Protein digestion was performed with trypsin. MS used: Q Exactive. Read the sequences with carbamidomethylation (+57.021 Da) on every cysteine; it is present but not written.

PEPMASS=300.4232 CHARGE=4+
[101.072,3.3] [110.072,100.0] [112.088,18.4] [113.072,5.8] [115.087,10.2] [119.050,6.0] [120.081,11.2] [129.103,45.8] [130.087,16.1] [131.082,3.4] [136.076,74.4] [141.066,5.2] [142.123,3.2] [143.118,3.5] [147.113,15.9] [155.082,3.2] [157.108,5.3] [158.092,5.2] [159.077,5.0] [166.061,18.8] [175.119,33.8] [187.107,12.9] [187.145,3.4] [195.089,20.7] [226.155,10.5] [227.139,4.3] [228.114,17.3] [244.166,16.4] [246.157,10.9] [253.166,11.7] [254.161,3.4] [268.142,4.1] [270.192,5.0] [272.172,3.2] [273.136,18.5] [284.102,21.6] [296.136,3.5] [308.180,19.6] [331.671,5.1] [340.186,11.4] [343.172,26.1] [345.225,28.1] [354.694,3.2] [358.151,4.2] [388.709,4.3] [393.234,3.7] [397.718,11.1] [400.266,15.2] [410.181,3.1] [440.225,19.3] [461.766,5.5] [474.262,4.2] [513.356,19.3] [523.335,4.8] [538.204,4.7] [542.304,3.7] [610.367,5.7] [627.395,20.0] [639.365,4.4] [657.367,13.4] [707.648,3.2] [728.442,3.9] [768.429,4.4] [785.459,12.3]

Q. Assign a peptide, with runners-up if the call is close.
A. LYHGTNLRPK (prob. 99%)

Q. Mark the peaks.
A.
* 110.072 = imm H
* 112.088 = imm R-NH3
* 129.103 = y1-H2O
* 130.087 = y1-NH3
* 131.082 = int. GT-CO
* 136.076 = imm Y
* 141.066 = int. GT-H2O
* 147.113 = y1
* 159.077 = int. GT
* 195.089 = int. HG
* 226.155 = y2-H2O
* 227.139 = y2-NH3
* 244.166 = y2
* 254.161 = int. RP
* 270.192 = int. LR
* 296.136 = int. HGT
* 308.180 = y8+++
* 358.151 = int. YHG
* 393.234 = y7++
* 400.266 = y3
* 410.181 = int. HGTN
* 461.766 = y8++
* 513.356 = y4
* 610.367 = y5-NH3
* 627.395 = y5
* 728.442 = y6
* 768.429 = y7-NH3
* 785.459 = y7

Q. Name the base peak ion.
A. It is imm H at m/z 110.072: the immonium ion of histidine.

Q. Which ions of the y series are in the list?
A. y1, y2, y3, y4, y5, y6, y7 and y8.

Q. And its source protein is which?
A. Mitochondrial protein Fmp25 (NCU02267, V5IMN7), residues 377 to 386.

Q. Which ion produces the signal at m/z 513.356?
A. m/z: 513.356 | Ion: y4 | Description: the last 4 residues (LRPK), charge 1+